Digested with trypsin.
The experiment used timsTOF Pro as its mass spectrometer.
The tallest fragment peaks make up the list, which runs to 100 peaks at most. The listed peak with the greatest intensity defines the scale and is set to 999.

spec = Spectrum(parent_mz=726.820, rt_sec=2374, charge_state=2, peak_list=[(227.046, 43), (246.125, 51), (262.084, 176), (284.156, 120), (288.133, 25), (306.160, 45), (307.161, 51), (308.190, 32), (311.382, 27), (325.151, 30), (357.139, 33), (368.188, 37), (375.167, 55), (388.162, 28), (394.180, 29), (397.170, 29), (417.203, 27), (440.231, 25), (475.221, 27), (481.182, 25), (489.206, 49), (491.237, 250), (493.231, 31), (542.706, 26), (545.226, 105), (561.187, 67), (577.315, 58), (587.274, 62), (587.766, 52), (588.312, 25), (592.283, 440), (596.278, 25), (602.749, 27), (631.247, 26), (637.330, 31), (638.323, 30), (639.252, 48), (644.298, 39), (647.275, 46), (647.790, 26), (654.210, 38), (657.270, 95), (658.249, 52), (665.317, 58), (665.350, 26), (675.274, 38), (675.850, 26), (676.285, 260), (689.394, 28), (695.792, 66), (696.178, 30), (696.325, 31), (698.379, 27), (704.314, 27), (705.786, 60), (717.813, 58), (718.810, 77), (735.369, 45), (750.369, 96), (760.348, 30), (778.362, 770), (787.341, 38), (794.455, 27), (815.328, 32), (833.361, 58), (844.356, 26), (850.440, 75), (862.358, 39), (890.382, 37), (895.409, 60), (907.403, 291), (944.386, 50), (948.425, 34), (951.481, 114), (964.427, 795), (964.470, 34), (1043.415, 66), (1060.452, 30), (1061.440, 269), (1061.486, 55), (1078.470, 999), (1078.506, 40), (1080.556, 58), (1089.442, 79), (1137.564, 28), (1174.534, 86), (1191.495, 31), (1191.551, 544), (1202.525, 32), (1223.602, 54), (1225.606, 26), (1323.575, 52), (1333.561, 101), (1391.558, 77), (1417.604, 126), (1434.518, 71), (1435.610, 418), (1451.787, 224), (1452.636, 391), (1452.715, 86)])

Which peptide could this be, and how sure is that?
TC[Carbamidomethyl]INGEWTGQMR
Assignment confidence: secure, 99%

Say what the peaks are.
1078.470: y9 | 964.427: y8 | 778.362: y6 | 1191.551: y10 | 592.283: y5 | 1452.636: p | 907.403: y7 | 1061.440: y9-NH3 | 491.237: y4 | 262.084: b2 | 1333.561: y11-H2O | 1174.534: y10-NH3 | 587.274: y10-H2O 2+ | 717.813: p-H2O 2+ | 375.167: b3 | 658.249: b6-NH3 | 587.766: y10-NH3 2+ | 944.386: b8-H2O | 489.206: b4 | 647.275: a6 | 306.160: y2 | 675.274: b6 | 890.382: y7-NH3 | 760.348: y6-H2O | 1060.452: y9-H2O | 388.162: int. C[Carbamidomethyl]IN | 288.133: int. WT | 596.278: y10 2+

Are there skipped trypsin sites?
None.

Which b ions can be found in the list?
b2, b3, b4 and b6.